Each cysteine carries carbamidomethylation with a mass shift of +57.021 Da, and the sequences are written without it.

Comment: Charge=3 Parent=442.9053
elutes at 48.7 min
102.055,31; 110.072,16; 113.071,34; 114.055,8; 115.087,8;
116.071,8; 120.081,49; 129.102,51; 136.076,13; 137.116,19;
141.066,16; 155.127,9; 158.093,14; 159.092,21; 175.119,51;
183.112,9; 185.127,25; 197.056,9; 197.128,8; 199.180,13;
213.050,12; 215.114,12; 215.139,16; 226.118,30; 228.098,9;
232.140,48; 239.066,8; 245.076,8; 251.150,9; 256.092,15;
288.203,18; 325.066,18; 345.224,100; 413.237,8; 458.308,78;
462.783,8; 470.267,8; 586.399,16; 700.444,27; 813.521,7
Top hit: [+26.0157]-NDEELNKLLGR
Confidence: 85%
Modified residues: an acetaldehyde adduct on the N-terminus; Mass error: +0.1 ppm; Backbone bonds with an ion: 8 of 10; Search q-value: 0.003; Neutral mass: 1325.694 Da; Stretches of unproven order: E3-L5
Marked peaks:
102.055,31 (immonium E); 110.072,16 (?); 113.071,34 (a1); 114.055,8 (?); 115.087,8 (?);
116.071,8 (?); 120.081,49 (?); 129.102,51 (?); 136.076,13 (?); 137.116,19 (?);
141.066,16 (b1); 155.127,9 (?); 158.093,14 (y1-17); 159.092,21 (?); 175.119,51 (y1);
183.112,9 (?); 185.127,25 (?); 197.056,9 (?); 197.128,8 (?); 199.180,13 (?);
213.050,12 (?); 215.114,12 (y2-17); 215.139,16 (?); 226.118,30 (?); 228.098,9 (a2);
232.140,48 (y2); 239.066,8 (b2-17); 245.076,8 (internal DE); 251.150,9 (?); 256.092,15 (b2);
288.203,18 (?); 325.066,18 (?); 345.224,100 (y3); 413.237,8 (?); 458.308,78 (y4);
462.783,8 (y8-18(2+)); 470.267,8 (?); 586.399,16 (y5); 700.444,27 (y6); 813.521,7 (?)

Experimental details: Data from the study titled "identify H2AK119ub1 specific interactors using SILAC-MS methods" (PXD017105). The material is from Homo sapiens. SILAC-labelled 293T nuclear extract; pull-down with biotinylated H2A or H2AK119ub1 mononucleosomes on streptavidin beads; light and heavy eluates combined, in-gel digested; nano-LC-MS/MS on Easy nLC 1000 with Q Exactive. Sample details: strain: HEK293T; material: nuclear extract pull-down; extract: mononucleosome pull-down, in-gel digest; bait: H2AK119ub1 mononucleosome and unmodified H2A mononucleosome mixed. For digestion, trypsin was used. Instrument and fragmentation method: Q Exactive, HCD.